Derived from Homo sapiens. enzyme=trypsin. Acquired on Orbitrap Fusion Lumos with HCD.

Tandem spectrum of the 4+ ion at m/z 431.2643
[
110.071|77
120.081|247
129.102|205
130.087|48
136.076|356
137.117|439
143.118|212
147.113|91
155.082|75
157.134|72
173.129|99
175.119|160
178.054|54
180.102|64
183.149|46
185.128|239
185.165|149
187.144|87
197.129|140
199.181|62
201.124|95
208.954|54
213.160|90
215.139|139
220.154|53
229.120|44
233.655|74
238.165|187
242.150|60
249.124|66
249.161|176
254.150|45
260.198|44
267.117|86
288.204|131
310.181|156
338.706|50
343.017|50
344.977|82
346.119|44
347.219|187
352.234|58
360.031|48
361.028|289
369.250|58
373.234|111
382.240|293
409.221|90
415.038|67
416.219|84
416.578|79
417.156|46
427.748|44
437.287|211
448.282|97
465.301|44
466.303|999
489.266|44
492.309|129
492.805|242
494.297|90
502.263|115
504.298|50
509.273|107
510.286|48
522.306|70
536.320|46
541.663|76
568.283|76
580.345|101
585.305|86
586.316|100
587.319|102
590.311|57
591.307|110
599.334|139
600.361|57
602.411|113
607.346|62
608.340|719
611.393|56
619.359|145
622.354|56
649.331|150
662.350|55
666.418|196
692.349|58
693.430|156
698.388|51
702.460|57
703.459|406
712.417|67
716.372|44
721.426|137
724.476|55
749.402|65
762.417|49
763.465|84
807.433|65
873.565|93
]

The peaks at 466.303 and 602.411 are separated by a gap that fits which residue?
The observed gap, 136.108, agrees with the residue mass of lysine (K) with a heavy SILAC label, 136.109.

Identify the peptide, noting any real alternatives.
VLR[+10.0083]DNIQGITK[+8.0142]PAIR[+10.0083] - 99%

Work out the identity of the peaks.
  185.128 y(1) +R[+10.0083]
  369.250 y(3) +AI
  466.303 y(4) +P
  233.655 y(4)^2
  602.411 y(5) +K[+8.0142]
  703.459 y(6) +T
  352.234 y(6)^2
  873.565 y(8) +GI
  437.287 y(8)^2
  541.663 y(14)^3
  213.160 b(2) +VL
  494.297 b(4) +R[+10.0083]D
  608.340 b(5) +N
  721.426 b(6) +I
  492.309 y(9)-H2O^2
  492.805 y(9)-NH3^2
  185.165 a(2)
  580.345 a(5)
  693.430 a(6)
  509.273 internal LR[+10.0083]DN

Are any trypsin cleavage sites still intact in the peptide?
It has none.

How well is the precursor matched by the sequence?
-1.5 ppm, based on a calculated m/z of 431.2649.

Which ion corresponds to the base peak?
Peak m/z 466.303 -> y(4): the last 4 residues (PAIR), charge 1+.